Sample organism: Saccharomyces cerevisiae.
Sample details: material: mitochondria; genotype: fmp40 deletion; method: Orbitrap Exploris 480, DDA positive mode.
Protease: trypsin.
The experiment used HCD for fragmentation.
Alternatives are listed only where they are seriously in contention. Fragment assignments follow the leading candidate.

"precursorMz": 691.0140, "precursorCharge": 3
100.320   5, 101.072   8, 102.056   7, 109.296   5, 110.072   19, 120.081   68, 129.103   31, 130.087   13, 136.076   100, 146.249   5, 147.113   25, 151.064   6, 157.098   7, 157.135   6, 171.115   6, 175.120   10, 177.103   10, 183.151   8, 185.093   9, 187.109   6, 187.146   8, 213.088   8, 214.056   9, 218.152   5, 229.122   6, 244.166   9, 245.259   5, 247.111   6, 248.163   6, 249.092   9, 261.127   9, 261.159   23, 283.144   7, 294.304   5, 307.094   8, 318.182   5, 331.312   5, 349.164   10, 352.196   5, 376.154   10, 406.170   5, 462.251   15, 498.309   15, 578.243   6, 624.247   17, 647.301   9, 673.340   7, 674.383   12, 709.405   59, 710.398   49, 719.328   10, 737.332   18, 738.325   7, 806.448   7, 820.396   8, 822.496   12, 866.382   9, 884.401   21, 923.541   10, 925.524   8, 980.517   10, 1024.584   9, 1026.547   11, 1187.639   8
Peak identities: 147.113 [y1] | 248.163 [y2] | 498.309 [y4] | 709.405 [y6] | 822.496 [y7] | 923.541 [y8] | 1024.584 [y9] | 1187.639 [y10] | 249.092 [b2] | 624.247 [b5] | 737.332 [b6] | 884.401 [b7] | 129.103 [y1-H2O] | 130.087 [y1-NH3] | 185.093 [b2-CH4SO] | 719.328 [b6-H2O] | 820.396 [b7-CH4SO] | 866.382 [b7-H2O] | 229.122 [internal DL] | 261.127 [internal M[+15.9949]L] | 349.164 [internal PNH] | 462.251 [internal IPNH] | 110.072 [imm. H] | 120.081 [imm. F] | 136.076 [imm. Y]
Candidate peptides:
1. TM[+15.9949]LM[+15.9949]DLFYTTIPNHLTK 0.99
PTMs: oxidation on M2 and oxidation on M4 | Chemical formula: C93H147N21O28S2 | Calculated monoisotopic mass: 2070.0166 Da | Matched intensity: 60% | Backbone bonds with an ion: 11 of 16 | Source protein: Protein AFG1 (AFG1, P32317) | Residues: 133-149